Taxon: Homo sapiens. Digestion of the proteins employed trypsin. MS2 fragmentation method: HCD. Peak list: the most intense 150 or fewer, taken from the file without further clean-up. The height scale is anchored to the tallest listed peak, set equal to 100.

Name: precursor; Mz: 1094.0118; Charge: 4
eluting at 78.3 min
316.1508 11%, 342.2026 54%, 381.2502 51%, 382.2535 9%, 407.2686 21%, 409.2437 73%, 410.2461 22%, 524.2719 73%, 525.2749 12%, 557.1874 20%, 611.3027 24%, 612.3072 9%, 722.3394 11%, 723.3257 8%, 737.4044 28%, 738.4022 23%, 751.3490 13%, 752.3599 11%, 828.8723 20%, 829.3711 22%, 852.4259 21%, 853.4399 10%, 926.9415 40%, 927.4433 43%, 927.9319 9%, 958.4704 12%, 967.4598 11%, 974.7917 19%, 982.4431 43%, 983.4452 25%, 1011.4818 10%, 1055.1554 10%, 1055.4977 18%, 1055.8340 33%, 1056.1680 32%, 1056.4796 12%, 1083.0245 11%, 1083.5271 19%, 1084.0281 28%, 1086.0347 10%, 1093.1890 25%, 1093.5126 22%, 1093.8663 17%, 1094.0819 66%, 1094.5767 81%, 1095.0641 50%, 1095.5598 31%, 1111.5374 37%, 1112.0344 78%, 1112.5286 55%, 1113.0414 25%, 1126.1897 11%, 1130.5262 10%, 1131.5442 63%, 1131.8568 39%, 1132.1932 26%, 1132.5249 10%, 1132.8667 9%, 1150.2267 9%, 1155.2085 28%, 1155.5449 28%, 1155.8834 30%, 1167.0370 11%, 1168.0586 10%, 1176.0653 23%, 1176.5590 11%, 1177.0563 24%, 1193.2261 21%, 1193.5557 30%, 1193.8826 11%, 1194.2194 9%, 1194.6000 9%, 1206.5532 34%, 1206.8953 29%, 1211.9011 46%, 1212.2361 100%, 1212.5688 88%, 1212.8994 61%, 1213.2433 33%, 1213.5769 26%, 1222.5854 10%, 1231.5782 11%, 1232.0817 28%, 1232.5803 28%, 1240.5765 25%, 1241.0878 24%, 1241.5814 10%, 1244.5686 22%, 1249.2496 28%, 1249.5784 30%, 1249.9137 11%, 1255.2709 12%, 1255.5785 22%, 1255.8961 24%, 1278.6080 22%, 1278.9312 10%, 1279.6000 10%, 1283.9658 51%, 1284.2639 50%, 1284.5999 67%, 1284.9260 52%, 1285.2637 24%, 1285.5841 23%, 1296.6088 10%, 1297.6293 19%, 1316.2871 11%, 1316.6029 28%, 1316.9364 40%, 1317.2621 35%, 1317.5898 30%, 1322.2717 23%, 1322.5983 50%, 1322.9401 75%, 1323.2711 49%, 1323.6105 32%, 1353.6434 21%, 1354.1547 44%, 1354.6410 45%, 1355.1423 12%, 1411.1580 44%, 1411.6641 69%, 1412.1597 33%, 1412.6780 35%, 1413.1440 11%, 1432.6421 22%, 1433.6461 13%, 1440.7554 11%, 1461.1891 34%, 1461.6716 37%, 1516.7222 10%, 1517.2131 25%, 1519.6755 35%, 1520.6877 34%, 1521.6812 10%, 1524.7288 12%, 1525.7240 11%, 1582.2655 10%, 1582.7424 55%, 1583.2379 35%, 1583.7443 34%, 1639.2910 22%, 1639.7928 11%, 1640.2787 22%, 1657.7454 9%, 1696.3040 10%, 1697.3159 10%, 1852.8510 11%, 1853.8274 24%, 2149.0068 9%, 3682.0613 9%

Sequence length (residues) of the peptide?
It has 40 residues.

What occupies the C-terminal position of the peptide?
Residue: lysine (K).

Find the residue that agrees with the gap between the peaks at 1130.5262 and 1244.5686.
The gap amounts to 114.0424; the matching residue is asparagine (N) at residue mass 114.0429.

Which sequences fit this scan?
[Gln->pyro-Glu]-QALLDSEGNADIDQVDNLQEGPSKPVHSSTNYDDAMQFLK
P(correct): 99%
Close rivals: nothing close

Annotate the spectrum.
| m/z | ion |
|---|---|
| 316.1508 | internal LDS |
| 342.2026 | internal LLD |
| 381.2502 | a4 |
| 382.2535 | a4 M+1 |
| 407.2686 | y3 |
| 409.2437 | b4 |
| 410.2461 | b4 M+1 |
| 524.2719 | b5 |
| 525.2749 | b5 M+1 |
| 611.3027 | b6 |
| 612.3072 | b6 M+1 |
| 722.3394 | y19+++ |
| 723.3257 | b7-NH3 |
| 737.4044 | y6 |
| 738.4022 | y6 M+1 |
| 751.3490 | y13-H2O++ |
| 828.8723 | y14++ |
| 829.3711 | y14++ M+1 |
| 852.4259 | y7 |
| 926.9415 | y16++ |
| 927.4433 | y16++ M+1 |
| 967.4598 | y8 |
| 982.4431 | b10 |
| 983.4452 | b10 M+1 |
| 1055.1554 | y28+++ |
| 1055.4977 | y28+++ M+1 |
| 1055.8340 | y28+++ M+2 |
| 1056.1680 | y28+++ M+3 |
| 1083.0245 | y19++ |
| 1083.5271 | y19++ M+1 |
| 1084.0281 | y19++ M+2 |
| 1111.5374 | y20++ |
| 1112.0344 | y20++ M+1 |
| 1112.5286 | y20++ M+2 |
| 1130.5262 | y9 |
| 1167.0370 | y21-H2O++ |
| 1176.0653 | y21++ |
| 1176.5590 | y21++ M+1 |
| 1177.0563 | y21++ M+2 |
| 1211.9011 | y33+++ |
| 1212.2361 | y33+++ M+1 |
| 1212.5688 | y33+++ M+2 |
| 1212.8994 | y33+++ M+3 |
| 1231.5782 | y22-NH3++ |
| 1232.0817 | y22-NH3++ M+1 |
| 1232.5803 | y22-NH3++ M+2 |
| 1244.5686 | y10 |
| 1296.6088 | y23++ |
| 1322.2717 | y36+++ |
| 1322.5983 | y36+++ M+1 |
| 1322.9401 | y36+++ M+2 |
| 1323.2711 | y36+++ M+3 |
| 1353.6434 | y24++ |
| 1354.1547 | y24++ M+1 |
| 1411.1580 | y25++ |
| 1411.6641 | y25++ M+1 |
| 1412.1597 | y25++ M+2 |
| 1432.6421 | y12 |
| 1433.6461 | y12 M+1 |
| 1519.6755 | y13 |
| 1520.6877 | y13 M+1 |
| 1521.6812 | y13 M+2 |
| 1524.7288 | y27++ |
| 1582.2655 | y28++ |
| 1696.3040 | y30++ |
| 1852.8510 | y16 |

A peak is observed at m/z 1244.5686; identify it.
That peak, m/z 1244.5686, is y10: the last 10 residues (NYDDAMQFLK), charge 1+.

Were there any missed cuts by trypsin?
No missed cleavages.